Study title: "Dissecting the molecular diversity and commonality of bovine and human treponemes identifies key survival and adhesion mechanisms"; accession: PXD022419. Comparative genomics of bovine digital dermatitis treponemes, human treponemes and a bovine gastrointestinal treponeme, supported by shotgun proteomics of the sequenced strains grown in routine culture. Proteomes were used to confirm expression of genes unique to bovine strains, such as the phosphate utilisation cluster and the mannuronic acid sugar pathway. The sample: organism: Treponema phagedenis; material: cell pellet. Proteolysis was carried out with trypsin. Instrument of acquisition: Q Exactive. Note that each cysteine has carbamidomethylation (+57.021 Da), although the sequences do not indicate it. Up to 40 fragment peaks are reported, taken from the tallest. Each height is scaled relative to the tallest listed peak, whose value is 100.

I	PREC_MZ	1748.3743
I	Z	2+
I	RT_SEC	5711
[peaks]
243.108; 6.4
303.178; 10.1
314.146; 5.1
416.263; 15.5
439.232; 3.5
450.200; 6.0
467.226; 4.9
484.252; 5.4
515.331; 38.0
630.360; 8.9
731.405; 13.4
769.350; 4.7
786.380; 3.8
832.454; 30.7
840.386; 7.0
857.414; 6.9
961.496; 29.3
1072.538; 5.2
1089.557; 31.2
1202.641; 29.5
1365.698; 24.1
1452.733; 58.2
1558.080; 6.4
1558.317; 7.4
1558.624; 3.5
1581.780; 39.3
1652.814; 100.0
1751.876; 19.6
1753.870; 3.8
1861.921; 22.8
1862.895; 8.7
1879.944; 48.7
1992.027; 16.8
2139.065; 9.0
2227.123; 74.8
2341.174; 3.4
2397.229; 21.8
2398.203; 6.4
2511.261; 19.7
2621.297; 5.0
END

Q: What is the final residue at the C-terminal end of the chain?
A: Arginine, R.

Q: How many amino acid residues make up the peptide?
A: Length: 32 residues.

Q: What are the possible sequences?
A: GLNQASTNAQNGISFIQVAESYLQETTDVIQR, probability 0.99

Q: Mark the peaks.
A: 243.108 -> internal NQ, 303.178 -> y2, 314.146 -> internal NQA, 416.263 -> y3, 467.226 -> b5-NH3, 484.252 -> b5, 515.331 -> y4, 630.360 -> y5, 731.405 -> y6, 769.350 -> b8-NH3, 786.380 -> b8, 832.454 -> y7, 840.386 -> b9-NH3, 857.414 -> b9, 961.496 -> y8, 1072.538 -> y9-NH3, 1089.557 -> y9, 1202.641 -> y10, 1365.698 -> y11, 1452.733 -> y12, 1581.780 -> y13, 1652.814 -> y14, 1751.876 -> y15, 1861.921 -> y16-H2O, 1879.944 -> y16, 2227.123 -> y19, 2397.229 -> y21, 2511.261 -> y22

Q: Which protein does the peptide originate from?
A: Flagellar filament 33 kDa core protein (P21989, Treponema phagedenis), residues 58 to 89.

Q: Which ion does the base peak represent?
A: mz=1652.814; ion=y14; description=the last 14 residues (AESYLQETTDVIQR), charge 1+